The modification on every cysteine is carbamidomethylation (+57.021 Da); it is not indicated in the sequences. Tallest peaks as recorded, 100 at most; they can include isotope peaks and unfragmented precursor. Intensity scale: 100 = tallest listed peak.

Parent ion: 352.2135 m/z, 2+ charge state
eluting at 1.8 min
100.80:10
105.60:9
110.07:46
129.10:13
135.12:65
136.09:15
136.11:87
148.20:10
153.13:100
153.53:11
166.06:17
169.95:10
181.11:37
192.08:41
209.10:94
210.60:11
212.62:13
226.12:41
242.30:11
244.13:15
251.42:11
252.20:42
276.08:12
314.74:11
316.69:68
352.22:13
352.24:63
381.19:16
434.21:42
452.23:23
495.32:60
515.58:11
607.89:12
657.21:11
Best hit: AHGSVVK(+6.02) [near certain, 98%]
Elemental formula: C24[13C]6H52N10O9 | Calculated monoisotopic mass: 702.4120 Da | Explained intensity: 71% | Backbone bonds with an ion: 4 of 6 | Protein match: Cytochrome c oxidase subunit 4 isoform 1, mitochondrial (Cox4i1, P19783) | Precursor neutral mass: 702.412 Da | Order not fixed by the main ion series: G3-V5
Labelled peaks: 110.07 [imm H] | 135.12 [y1-H2O+] | 136.11 [y1-NH3+] | 153.13 [y1+] | 181.11 [a2+] | 209.10 [b2+] | 226.12 [int GSV-H2O] | 244.13 [int GSV] | 252.20 [y2+] | 316.69 [y6++] | 352.22 [precursor++] | 381.19 [int HGSV] | 434.21 [b5-H2O+] | 452.23 [b5+] | 495.32 [y5+]

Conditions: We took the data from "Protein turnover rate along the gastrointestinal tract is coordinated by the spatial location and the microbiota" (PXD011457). The sample was prepared from Mus musculus. Experimental condition: treatment: germ-free. The proteins were cleaved with trypsin. The technique used to fragment the peptides was HCD.